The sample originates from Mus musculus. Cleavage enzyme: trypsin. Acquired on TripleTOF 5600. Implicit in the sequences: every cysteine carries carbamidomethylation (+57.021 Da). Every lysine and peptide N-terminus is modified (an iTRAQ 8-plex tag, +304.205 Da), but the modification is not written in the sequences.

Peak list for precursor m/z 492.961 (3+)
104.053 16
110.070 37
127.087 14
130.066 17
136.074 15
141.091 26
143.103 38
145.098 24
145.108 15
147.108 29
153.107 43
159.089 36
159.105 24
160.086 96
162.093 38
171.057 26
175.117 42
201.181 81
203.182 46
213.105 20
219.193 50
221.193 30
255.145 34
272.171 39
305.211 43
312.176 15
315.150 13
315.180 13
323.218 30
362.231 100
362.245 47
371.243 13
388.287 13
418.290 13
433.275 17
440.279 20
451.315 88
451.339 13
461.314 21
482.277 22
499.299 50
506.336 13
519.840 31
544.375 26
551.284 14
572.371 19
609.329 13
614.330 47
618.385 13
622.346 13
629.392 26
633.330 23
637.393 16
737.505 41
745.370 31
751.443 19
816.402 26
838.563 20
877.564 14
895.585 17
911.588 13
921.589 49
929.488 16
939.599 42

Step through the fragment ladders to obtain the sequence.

The precursor appears at m/z 492.961 with charge 3+; its neutral mass is 1475.861 Da.

Stepping through the y ions from the C-terminus, beginning from water plus a proton (19.018):
y1 451.315: +432.297 = K(+304.21)
y2 637.393: +186.078 = W
y3 751.443: +114.050 = N
Beyond the last y ion, up to the whole peptide (MH+): 725.43 = residues left unassigned

The b-ion series, read from the N-terminus, with a start of 1.007 (one proton):
b1 362.231: +361.224 = G with the terminal +304.21
b3 572.371: +210.140 = tentatively L/I + P, order unknown
b4 629.392: +57.021 = G

Joining the ladders at b 629.392 and y 751.443: 97.04 = P

Putting the steps together: G<210.140>GPNWK. This is not a full sequence.

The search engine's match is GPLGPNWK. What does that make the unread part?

- PL: calculated 210.137, observed 210.140
Total: 1475.871 Da calculated, 1475.861 Da from the precursor.

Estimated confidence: 99%
Peak identities: [(362.23, "b1"), (451.32, "y1"), (305.21, "whole tag"), (159.09, "imm(W)"), (544.38, "a3"), (629.39, "b4"), (572.37, "b3"), (751.44, "y3"), (637.39, "y2")]
Apparently also in the isolation window: KTTVLAMDQVPR (4+), giving y1 175.12, y2 272.17, y4 499.30, y7 816.40, b2 838.56, y8 929.49, b3 939.60